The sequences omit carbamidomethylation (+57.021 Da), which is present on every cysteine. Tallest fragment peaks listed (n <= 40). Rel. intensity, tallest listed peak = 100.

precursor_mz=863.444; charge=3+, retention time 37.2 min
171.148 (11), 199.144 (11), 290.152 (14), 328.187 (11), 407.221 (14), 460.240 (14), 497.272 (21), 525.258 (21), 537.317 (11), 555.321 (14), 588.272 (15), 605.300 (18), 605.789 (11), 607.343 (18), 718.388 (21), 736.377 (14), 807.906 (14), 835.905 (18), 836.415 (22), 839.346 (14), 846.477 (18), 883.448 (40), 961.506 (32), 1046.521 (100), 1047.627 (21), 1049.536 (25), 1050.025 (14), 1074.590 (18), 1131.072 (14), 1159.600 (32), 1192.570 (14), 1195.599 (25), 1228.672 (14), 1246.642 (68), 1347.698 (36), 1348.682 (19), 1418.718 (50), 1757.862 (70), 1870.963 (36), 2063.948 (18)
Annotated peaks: 1047.63 (y11); 835.91 (y17^2); 1757.86 (y18 +S); 1870.96 (y19 +L); 1049.54 (y21^2 +NI); 1131.07 (y22^2 +Y); 1195.60 (y23^2 +E); 199.14 (b2 +VV); 328.19 (b3 +E); 605.30 (b5 +YN); 718.39 (b6 +I); 588.27 (b5-NH3); 171.15 (a2)
What it could be:
1) VVEYNILSGTSMSCPHVGAAAALLK, 0.90
Monoisotopic mass: 2587.3138 Da | Explained intensity: 30% | Organism: Actinidia chinensis | Measured neutral mass: 2587.310 Da | Order not shown by the fragments: G9-C14, P15-K25

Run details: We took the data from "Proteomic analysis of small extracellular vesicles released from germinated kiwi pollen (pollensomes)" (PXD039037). Sample: Actinidia chinensis. Extracellular vesicles (pollensomes) were isolated from the medium of kiwi pollen germinated in vitro and profiled by proteomics. The aim was to characterise the vesicle proteome and its markers such as ALIX homolog. Experimental condition: material: extracellular vesicles from pollen; treatment: germinated pollen; medium: germination medium (10% sucrose, boric acid, calcium nitrate). Protein cleavage by trypsin. The experiment used TripleTOF 6600 as its mass spectrometer.